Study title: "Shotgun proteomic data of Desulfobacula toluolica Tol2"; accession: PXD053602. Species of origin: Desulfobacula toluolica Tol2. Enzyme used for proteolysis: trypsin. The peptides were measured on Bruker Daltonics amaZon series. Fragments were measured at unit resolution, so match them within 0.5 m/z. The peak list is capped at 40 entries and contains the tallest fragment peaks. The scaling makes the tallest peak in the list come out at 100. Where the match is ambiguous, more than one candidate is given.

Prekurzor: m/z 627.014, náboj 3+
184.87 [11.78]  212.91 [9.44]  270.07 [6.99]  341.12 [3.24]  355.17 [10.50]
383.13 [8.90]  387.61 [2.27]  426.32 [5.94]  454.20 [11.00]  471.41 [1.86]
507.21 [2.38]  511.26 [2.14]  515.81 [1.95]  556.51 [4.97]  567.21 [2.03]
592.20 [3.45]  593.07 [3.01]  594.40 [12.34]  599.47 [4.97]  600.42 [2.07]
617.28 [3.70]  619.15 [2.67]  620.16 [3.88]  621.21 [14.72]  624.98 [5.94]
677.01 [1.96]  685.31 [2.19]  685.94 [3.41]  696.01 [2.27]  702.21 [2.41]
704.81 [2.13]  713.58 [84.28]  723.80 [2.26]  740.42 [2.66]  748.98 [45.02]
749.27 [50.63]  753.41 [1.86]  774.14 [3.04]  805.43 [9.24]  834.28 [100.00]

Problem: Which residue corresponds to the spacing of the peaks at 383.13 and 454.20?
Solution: The gap equals 71.07 and corresponds to alanine (A), which has a residue mass of 71.04.

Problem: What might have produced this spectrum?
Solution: VIGIAGQGGLWADGRPIAK
Assignment confidence: confident

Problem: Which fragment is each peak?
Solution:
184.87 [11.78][a2]  212.91 [9.44][b2]  270.07 [6.99][b3]  341.12 [3.24][none]  355.17 [10.50][a4]
383.13 [8.90][b4]  387.61 [2.27][none]  426.32 [5.94][none]  454.20 [11.00][b5]  471.41 [1.86][none]
507.21 [2.38][y9^2+]  511.26 [2.14][b6]  515.81 [1.95][none]  556.51 [4.97][none]  567.21 [2.03][none]
592.20 [3.45][y11^2+]  593.07 [3.01][none]  594.40 [12.34][y18^3+]  599.47 [4.97][none]  600.42 [2.07][none]
617.28 [3.70][none]  619.15 [2.67][none]  620.16 [3.88][none]  621.21 [14.72][none]  624.98 [5.94][none]
677.01 [1.96][none]  685.31 [2.19][none]  685.94 [3.41][none]  696.01 [2.27][none]  702.21 [2.41][none]
704.81 [2.13][none]  713.58 [84.28][y14^2+]  723.80 [2.26][none]  740.42 [2.66][none]  748.98 [45.02][none]
749.27 [50.63][y15^2+]  753.41 [1.86][b9]  774.14 [3.04][none]  805.43 [9.24][y16^2+]  834.28 [100.00][y17^2+]

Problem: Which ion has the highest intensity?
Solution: The ion y17^2+ gives the peak at m/z 834.28; it corresponds to the last 17 residues (GIAGQGGLWADGRPIAK), charge 2+.

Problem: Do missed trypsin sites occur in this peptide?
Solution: None were missed.